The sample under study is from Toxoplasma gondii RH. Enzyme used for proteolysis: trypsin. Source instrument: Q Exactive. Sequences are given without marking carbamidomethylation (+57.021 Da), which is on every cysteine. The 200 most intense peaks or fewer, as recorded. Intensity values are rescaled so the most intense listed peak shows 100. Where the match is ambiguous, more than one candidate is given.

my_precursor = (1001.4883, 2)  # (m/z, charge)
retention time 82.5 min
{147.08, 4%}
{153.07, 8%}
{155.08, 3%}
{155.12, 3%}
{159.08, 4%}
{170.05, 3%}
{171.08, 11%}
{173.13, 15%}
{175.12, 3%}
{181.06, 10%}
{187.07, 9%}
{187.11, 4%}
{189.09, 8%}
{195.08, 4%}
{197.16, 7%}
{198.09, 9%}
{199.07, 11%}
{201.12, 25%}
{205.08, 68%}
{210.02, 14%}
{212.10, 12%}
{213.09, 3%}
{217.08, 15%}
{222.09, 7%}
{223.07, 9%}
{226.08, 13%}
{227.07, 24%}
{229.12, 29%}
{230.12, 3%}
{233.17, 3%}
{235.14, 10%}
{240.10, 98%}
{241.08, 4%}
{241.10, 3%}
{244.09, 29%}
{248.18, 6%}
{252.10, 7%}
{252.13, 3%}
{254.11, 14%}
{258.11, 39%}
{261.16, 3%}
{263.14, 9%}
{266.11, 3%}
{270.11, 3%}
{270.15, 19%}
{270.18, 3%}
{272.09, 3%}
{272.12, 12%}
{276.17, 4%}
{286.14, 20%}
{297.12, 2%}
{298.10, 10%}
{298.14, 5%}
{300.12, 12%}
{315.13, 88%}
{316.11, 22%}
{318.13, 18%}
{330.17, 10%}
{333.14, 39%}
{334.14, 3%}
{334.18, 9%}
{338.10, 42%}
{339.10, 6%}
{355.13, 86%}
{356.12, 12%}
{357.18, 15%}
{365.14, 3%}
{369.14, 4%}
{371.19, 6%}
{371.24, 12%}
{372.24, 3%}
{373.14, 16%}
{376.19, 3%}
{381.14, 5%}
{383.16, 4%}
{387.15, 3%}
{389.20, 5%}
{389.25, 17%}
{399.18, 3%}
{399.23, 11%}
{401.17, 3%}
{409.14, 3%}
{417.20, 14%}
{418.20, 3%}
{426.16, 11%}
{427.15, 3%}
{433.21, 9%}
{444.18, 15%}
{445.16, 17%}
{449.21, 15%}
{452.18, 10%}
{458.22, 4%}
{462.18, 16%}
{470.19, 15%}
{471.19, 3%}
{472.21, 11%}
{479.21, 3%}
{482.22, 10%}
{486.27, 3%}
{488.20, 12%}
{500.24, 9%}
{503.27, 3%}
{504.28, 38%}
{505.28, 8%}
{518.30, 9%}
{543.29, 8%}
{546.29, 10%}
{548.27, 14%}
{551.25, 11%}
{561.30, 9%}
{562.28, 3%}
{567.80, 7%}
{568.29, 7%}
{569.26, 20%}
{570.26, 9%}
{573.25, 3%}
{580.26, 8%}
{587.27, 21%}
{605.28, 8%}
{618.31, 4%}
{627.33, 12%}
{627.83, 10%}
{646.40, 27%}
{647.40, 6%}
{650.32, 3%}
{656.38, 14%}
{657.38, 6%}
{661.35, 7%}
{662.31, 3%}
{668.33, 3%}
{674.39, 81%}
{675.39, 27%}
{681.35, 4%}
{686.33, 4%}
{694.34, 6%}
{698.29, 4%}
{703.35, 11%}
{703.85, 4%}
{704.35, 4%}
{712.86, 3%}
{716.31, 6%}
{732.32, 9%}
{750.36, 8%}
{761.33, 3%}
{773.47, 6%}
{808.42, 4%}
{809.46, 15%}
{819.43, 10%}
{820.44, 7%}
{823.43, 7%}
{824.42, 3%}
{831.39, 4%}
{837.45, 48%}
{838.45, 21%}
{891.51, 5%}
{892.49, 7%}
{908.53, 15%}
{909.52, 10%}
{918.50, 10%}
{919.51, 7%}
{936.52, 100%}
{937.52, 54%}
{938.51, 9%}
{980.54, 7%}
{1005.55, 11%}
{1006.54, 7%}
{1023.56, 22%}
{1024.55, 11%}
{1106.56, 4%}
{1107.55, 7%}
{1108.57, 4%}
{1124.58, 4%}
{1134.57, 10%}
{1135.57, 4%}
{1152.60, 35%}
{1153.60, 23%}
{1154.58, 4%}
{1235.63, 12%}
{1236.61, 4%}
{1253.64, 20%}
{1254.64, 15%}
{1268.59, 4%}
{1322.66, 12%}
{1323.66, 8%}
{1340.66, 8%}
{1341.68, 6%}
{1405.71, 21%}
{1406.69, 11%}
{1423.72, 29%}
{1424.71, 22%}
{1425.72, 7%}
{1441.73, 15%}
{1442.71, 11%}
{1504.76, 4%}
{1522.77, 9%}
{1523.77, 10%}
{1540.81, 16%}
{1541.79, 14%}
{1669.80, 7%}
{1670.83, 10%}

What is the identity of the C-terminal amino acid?
Residue: alanine (A).

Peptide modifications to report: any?
No modifications to list.

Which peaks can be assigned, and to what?
936.52: b8 | 240.10: EQ-18 internal | 315.13: y3-18 | 355.13: EQD-18 internal | 674.39: b6 | 205.08: y2 | 937.52: b8 isotope | 837.45: b7 | 333.14: y3 | 258.11: EQ internal | 504.28: b4 | 1152.60: b10 | 244.09: QD internal | 229.12: LD internal | 1423.72: b13-18 | 675.39: b6 isotope | 201.12: TV internal | 1153.60: b10 isotope | 1424.71: b13-18 isotope | 1023.56: b9 | 316.11: y3-17 | 838.45: b7 isotope | 1253.64: b11 | 286.14: LDG internal | 318.13: SET internal | 445.16: y4-17 | 389.25: b3 | 462.18: y4 | 373.14: EQD internal | 449.21: DGIY internal | 217.08: SE internal | 173.13: TV-28 internal | 908.53: a8 | 809.46: a7 | 1254.64: b11 isotope | 1441.73: b13 | 444.18: y4-18 | 357.18: VEQ internal | 417.20: VSET internal | 656.38: b6-18 | 300.12: SET-18 internal | 371.24: b3-18 | 1235.63: b11-18 | 1322.66: b12-18 | 199.07: SE-18 internal | 1005.55: b9-18 | 171.08: TS-18 internal | 472.21: VEQD internal | 399.23: LDGI internal | 235.14: YV-28 internal | 330.17: TVE internal | 909.52: a8 isotope | 1523.77: b14-17 | 1522.77: b14-18 | 433.21: FLDG internal | 187.07: y2-18 | 263.14: YV internal | 561.30: b5 | 334.18: GIY internal | 189.09: TS internal | 505.28: b4 isotope | 1340.66: b12 | 1323.66: b12-18 isotope | 543.29: b5-18 | 1006.54: b9-17 | 568.29: b10-17^2 | 567.80: b10-18^2 | 1425.72: b13-18 2nd isotope | 248.18: a2 | 657.38: b6-18 isotope | 389.20: TSTV internal | 187.11: VS internal | 276.17: b2 | 1236.61: b11-17 | 618.31: b11-18^2 | 486.27: b4-18 | 712.86: b13-17^2 | 241.10: EQ-18 internal isotope | 479.21: YVSE internal | 376.19: FLD internal | 372.24: b3-18 isotope | 418.20: VSET internal isotope | 261.16: FL internal | 233.17: FL-28 internal | 230.12: EQ-28 internal

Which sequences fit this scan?
KFLDGIYVSETSTVEQDA
Chance of being right: 99%

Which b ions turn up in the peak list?
b2, b3, b4, b5, b6, b7, b8, b9, b10, b11, b12 and b13.

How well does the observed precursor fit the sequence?
+2.1 ppm, based on a calculated m/z of 1001.4862.

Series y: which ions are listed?
y2, y3 and y4.

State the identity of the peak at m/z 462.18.
The peak at m/z 462.18 belongs to y4, i.e. the last 4 residues (EQDA), charge 1+.